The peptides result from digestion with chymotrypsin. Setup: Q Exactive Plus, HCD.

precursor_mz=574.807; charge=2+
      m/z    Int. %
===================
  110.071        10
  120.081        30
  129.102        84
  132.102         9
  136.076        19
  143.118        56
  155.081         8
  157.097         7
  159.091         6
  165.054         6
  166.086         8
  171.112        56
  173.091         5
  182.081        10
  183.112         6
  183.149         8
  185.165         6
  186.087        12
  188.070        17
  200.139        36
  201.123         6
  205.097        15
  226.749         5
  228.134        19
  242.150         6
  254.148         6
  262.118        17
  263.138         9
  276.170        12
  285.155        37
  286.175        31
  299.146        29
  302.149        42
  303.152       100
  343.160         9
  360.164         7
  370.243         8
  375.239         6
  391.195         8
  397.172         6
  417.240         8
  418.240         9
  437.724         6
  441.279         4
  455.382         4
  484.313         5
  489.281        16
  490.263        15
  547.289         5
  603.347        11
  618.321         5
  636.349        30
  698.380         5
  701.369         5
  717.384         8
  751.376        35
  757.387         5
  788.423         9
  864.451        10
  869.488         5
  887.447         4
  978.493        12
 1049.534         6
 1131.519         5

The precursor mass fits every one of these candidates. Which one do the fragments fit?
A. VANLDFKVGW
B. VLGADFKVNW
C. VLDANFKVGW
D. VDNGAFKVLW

Answer: A (VANLDFKVGW).

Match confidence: 0.99
Peak identities:
143.118  a2
171.112  b2
285.155  b3
751.376  y6
120.081  imm. F
636.349  y5
262.118  y2
489.281  y4
490.263  internal-DFKV
205.097  y1
978.493  y8
864.451  y7
788.423  b7
343.160  internal-NLD
391.195  internal-DFK
159.091  imm. W
1049.534  y9
375.239  internal-FKV
869.488  b8-H2O